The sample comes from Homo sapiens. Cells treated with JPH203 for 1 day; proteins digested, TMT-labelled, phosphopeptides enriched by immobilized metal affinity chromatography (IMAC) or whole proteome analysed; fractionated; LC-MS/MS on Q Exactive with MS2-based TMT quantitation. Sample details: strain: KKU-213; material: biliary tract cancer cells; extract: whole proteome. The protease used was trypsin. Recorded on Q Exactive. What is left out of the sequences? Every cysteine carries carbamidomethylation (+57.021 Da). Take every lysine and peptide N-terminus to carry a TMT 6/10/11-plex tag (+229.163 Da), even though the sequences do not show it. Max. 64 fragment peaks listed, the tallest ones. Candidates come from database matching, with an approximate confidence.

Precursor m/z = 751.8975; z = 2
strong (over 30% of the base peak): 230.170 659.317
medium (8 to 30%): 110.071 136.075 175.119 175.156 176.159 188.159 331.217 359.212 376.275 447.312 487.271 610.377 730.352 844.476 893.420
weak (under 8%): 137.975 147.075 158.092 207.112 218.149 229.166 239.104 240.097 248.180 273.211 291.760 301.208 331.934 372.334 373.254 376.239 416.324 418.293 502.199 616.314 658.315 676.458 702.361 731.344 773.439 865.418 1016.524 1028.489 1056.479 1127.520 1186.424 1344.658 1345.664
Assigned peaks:
| m/z | ion |
|---|---|
| 230.17 | whole tag |
| 659.32 | b4 |
| 359.21 | b1 |
| 376.28 | y1 |
| 331.22 | a1 |
| 844.48 | y5 |
| 730.35 | b5 |
| 447.31 | y2 |
| 893.42 | b6 |
| 610.38 | y3 |
| 136.08 | immonium Y |
| 487.27 | b2 |
| 1016.52 | y7 |
| 1028.49 | a7 |
| 1056.48 | b7 |
| 773.44 | y4 |
| 702.36 | a5 |
| 1127.52 | b8 |
Potential peptides:
  EQGN[Deamidated]AYYAK (very strong, 99%)
Molecular formula: C62[13C]8H105N13[15N]2O21 | Calculated mass: 1501.7819 Da | Precursor mass error: -0.9 ppm | Share of listed intensity explained: 69% | Bonds covered: 7 of 8 | Protein match: DnaJ homolog subfamily C member 7 (DNAJC7, Q99615) | Measured neutral mass: 1501.780 Da | Order taken from the database: G3-N4